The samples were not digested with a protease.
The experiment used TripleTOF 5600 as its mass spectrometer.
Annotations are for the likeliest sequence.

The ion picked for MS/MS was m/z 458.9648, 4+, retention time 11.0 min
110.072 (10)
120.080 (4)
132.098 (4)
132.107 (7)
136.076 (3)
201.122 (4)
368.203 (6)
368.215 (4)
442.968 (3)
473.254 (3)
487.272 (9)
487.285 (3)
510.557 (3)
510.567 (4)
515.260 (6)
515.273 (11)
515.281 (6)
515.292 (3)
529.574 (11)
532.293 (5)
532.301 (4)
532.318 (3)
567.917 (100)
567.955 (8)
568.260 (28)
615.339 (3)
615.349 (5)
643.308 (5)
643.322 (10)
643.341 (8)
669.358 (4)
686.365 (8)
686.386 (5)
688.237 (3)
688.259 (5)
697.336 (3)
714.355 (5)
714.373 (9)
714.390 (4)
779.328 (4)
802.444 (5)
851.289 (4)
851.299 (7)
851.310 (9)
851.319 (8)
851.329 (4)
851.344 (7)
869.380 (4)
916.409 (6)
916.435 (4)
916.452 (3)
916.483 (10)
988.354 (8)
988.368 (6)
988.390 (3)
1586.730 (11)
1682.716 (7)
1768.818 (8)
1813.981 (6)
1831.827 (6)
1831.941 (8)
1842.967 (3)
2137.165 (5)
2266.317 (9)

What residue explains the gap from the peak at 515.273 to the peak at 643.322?
For a gap of 128.049, the match is glutamine (Q), with residue mass 128.059.

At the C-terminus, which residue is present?
Residue: leucine or isoleucine (L/I).

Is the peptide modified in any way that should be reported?
None.

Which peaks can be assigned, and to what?
368.203 -> b4, 515.273 -> b5, 643.322 -> b6, 714.373 -> b7, 643.308 -> b11++, 510.567 -> b13+++, 529.574 -> b14+++, 567.917 -> b15+++, 697.336 -> b7-NH3, 615.339 -> a6, 110.072 -> H immonium, 120.080 -> F immonium, 136.076 -> Y immonium

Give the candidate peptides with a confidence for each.
RPGGFQAHYRDEDGDL
Probability correct: 0.99

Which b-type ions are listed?
b4, b5, b6, b7, b11, b13, b14 and b15.

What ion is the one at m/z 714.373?
m/z 714.373 = b7; the first 7 residues (RPGGFQA), charge 1+.

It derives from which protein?
Sequestosome-1 (SQSTM1, Q13501), residues 59 to 74.